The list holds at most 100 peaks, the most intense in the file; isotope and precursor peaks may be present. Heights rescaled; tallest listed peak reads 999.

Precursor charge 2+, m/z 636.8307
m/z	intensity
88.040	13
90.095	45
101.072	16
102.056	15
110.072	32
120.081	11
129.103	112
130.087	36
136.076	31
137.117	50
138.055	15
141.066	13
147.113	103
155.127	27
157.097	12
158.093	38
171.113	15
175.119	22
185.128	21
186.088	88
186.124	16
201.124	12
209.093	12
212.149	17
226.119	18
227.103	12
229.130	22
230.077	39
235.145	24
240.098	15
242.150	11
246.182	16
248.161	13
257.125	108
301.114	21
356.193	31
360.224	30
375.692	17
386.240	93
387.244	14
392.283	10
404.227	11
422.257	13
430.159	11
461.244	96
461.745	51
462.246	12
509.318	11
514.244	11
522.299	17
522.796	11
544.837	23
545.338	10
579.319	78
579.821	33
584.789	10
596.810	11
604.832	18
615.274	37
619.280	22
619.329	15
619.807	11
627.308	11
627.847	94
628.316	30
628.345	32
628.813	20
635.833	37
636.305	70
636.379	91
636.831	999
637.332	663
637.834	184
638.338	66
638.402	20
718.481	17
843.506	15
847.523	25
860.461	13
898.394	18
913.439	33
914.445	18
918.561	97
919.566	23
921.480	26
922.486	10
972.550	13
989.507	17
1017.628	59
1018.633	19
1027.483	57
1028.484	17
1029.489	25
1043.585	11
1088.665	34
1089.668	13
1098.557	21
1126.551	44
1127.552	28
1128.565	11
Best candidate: DNAEIRVDNVK (0.99)
PTMs: none | Chemical formula: C52H89N17O20 | Theoretical neutral mass: 1271.6470 Da | Precursor error: -0.1 ppm | Explained intensity: 59% | Protein match: T-complex protein 1 subunit eta (CCT7, Q9VHL2) | Observed mass: 1271.647 Da
Assigned peaks:
- a1, 88.040
- Imm-E, 102.056
- y1-H2O, 129.103
- y1-NH3, 130.087
- y1, 147.113
- b2, 230.077
- y2, 246.182
- b3, 301.114
- y3, 360.224
- y7++, 422.257
- b4, 430.159
- b9++, 514.244
- y9++, 522.299
- y9++ M+1, 522.796
- y10++, 579.319
- y10++ M+1, 579.821
- parent-NH3++, 628.316
- parent-NH3++ M+1, 628.813
- parent++, 636.831
- parent++ M+1, 637.332
- parent++ M+2, 637.834
- parent++ M+3, 638.338
- y7, 843.506
- b8, 913.439
- b8 M+1, 914.445
- y8, 972.550
- b9, 1027.483
- b9 M+1, 1028.484
- y9, 1043.585
- a10, 1098.557
- b10, 1126.551
- b10 M+1, 1127.552
- b10 M+2, 1128.565

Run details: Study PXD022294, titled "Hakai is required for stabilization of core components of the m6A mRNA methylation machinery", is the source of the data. Sampled organism(s): Drosophila melanogaster. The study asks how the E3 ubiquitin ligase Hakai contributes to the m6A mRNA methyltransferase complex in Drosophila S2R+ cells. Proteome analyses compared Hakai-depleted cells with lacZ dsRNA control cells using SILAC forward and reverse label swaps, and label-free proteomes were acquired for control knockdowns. Conditions of this sample: strain: S2R+; material: cells; silac mix: Hakai knockdown (heavy) vs lacZ control knockdown (light), forward. Proteins were cut into peptides with trypsin. MS instrument: Q Exactive Plus | fragmentation: HCD.